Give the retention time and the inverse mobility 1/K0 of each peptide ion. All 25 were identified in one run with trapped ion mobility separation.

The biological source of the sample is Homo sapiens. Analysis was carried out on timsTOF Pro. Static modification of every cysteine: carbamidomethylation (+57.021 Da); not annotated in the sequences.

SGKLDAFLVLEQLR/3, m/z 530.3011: 82.0 min, 1/K0 0.807
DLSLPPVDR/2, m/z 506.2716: 53.2 min, 1/K0 0.829
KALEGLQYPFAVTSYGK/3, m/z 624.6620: 65.2 min, 1/K0 0.890
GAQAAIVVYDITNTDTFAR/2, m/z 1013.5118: 78.7 min, 1/K0 1.162
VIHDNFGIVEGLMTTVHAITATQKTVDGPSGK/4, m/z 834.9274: 92.7 min, 1/K0 1.060
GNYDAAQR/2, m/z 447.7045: 2.6 min, 1/K0 0.770
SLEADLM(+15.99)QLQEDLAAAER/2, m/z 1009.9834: 99.2 min, 1/K0 1.163
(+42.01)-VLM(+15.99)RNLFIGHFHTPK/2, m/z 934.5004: 67.8 min, 1/K0 1.132
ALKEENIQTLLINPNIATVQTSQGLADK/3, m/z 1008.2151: 78.5 min, 1/K0 1.072
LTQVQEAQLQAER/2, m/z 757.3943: 36.8 min, 1/K0 1.007
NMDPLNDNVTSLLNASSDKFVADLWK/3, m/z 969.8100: 102.3 min, 1/K0 0.994
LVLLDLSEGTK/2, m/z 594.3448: 67.8 min, 1/K0 0.912
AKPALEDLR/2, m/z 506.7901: 28.0 min, 1/K0 0.862
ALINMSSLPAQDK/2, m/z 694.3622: 56.0 min, 1/K0 0.995
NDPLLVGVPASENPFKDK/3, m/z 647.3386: 68.0 min, 1/K0 0.883
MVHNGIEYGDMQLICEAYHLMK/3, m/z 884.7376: 85.2 min, 1/K0 1.121
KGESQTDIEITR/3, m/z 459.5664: 26.2 min, 1/K0 0.794
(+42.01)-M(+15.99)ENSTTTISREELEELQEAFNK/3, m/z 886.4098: 85.6 min, 1/K0 1.087
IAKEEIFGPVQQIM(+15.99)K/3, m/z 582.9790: 53.3 min, 1/K0 0.811
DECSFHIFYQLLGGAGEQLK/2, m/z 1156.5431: 97.3 min, 1/K0 1.265
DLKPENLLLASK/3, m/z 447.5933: 58.2 min, 1/K0 0.760
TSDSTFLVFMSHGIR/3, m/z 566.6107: 74.0 min, 1/K0 0.889
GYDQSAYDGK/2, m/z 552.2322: 20.7 min, 1/K0 0.855
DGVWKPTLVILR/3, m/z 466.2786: 72.7 min, 1/K0 0.805
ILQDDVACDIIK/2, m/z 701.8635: 60.5 min, 1/K0 0.987